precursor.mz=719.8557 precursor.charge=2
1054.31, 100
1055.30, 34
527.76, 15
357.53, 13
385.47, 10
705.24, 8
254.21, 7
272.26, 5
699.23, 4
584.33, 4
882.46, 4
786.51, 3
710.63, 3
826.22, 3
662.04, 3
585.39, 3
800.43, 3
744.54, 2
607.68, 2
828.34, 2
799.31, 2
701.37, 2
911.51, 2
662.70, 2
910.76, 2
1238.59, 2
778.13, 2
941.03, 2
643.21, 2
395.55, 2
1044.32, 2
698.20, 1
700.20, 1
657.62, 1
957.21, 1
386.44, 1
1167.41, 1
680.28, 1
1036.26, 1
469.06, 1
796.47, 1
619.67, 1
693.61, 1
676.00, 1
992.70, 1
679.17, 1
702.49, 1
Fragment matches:
- y9, 1054.31
- y9 13C, 1055.30
- y9²⁺, 527.76
- a4, 357.53
- b4, 385.47
- b3-H2O, 254.21
- b3, 272.26
- y10²⁺, 584.33
- y7, 828.34
- b4 13C, 386.44
Sequences that fit: {"LSAIPEGQC[Methylthio]VTFK": "secure, 99%"}
Mods: methylthio (MMTS) blocking on C9 | Molecular formula: C63H103N15O19S2 | Theoretical neutral mass: 1437.6996 Da | Precursor mass error: -1.9 ppm | Share of listed intensity explained: 71% | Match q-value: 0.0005 | Protein: Cytochrome b-c1 complex subunit Rieske, mitochondrial (BEMITA_LOCUS2088, A0A9P0A266) | Residues: 157-169 | Organism: Bemisia tabaci | Measured neutral mass: 1437.697 Da | Residues whose order the peaks leave open: L1-A3, P5-E6, G7-K13

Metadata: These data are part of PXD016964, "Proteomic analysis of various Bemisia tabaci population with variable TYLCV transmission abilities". Biological source: Bemisia tabaci. The sample: material: whole adult insects; medium: cotton seedlings. Proteins were cut into peptides with trypsin. Recorded on LTQ Orbitrap Velos. Low-resolution MS/MS; allow 0.5 m/z on fragment masses.